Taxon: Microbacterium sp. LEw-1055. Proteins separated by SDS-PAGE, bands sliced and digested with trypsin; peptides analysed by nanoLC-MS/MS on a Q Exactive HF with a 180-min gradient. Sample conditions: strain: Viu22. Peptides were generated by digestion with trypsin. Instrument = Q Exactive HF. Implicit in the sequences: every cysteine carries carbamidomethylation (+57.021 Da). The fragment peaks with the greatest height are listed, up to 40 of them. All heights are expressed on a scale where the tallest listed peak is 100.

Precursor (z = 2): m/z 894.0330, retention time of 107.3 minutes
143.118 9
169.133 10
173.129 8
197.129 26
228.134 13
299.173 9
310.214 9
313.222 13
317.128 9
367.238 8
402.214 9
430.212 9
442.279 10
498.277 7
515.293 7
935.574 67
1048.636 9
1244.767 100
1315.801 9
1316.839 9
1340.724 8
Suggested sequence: LGGIMAPVLPTPVVPVAR
Estimated confidence: fairly confident
Calculated monoisotopic mass: 1786.0539 Da; Bond coverage: 6 of 17; Measured neutral mass: 1786.051 Da; Order not shown by the fragments: L1-G3, I4-M5, P7-V8, P10-V14, P15-R18
Annotation: a2 (143.118) | PV-CO internal (169.133) | PV internal (197.129) | b3 (228.134) | PVL internal (310.214) | y4 (442.279) | y9 (935.574) | y10 (1048.636) | y12 (1244.767) | y13 (1315.801)